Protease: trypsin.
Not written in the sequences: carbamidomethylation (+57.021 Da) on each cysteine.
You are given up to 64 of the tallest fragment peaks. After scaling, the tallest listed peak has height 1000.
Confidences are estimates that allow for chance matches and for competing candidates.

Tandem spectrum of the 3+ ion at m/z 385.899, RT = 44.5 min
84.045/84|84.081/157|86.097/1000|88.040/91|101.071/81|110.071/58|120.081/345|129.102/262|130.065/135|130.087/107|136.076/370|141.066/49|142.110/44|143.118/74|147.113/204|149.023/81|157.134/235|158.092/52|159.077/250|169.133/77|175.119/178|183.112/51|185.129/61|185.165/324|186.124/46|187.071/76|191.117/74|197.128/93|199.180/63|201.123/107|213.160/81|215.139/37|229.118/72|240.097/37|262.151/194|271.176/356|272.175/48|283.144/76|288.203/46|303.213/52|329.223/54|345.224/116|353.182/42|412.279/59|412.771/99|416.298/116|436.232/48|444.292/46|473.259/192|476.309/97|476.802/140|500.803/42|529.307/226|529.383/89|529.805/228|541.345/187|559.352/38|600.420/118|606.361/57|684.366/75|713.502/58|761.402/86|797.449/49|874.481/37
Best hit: DAQQLAIIRK
Match confidence: 99%
PTMs: none | Cleavages seen: 7 of 9 | Stretches of unproven order: D1-A2
Identified fragments: 86.10 -> imm L/I, 129.10 -> y1-18, 159.08 -> a2, 147.11 -> y1, 84.08 -> imm K-17, 476.80 -> y8-17(2+), 600.42 -> y5, 416.30 -> y3, 130.09 -> y1-17, 412.77 -> y7-17(2+), 88.04 -> a1, 529.38 -> y4, 84.05 -> imm Q-17, 101.07 -> imm Q, 187.07 -> b2, 713.50 -> y6, 303.21 -> y2